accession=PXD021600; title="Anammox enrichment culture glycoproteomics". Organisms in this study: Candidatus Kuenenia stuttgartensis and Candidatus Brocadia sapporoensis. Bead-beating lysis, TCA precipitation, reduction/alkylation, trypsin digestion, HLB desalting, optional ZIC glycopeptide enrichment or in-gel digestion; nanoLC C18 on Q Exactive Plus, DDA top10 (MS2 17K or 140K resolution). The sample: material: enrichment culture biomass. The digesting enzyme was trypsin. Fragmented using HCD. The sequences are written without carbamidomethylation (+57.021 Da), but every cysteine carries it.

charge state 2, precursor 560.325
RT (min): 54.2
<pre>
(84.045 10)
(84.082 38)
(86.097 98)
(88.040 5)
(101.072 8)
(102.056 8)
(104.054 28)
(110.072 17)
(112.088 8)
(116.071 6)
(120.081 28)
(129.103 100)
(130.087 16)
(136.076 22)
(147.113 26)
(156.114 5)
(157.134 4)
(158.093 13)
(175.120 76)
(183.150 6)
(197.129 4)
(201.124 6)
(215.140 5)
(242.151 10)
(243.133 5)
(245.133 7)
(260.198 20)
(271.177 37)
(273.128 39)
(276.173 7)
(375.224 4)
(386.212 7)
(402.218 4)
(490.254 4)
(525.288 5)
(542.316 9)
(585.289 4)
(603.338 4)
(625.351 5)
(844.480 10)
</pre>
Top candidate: FKLQIDDIK
Match probability: 99%
Not ruled out: nothing close
PTMs: none
Formula: C52H86N12O15
Calculated mass: 1118.6336 Da
Cleavages seen: 6 of 8
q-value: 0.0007
Protein match: Exonuclease SbcC (KsCSTR_07100, Q1PZM2)
Protein's organism: Kuenenia stuttgartiensis
Precursor neutral mass: 1118.635 Da
Order taken from the database: F1-K2, L3-Q4
Marked peaks:
84.05,imm(Q-NH3)
84.08,imm(K-NH3)
86.10,imm(L/I)
88.04,imm(D)
101.07,imm(Q)
120.08,imm(F)
129.10,y1-H2O
130.09,y1-NH3
147.11,y1
260.20,y2
276.17,b2
375.22,y3
490.25,y4
603.34,y5
844.48,y7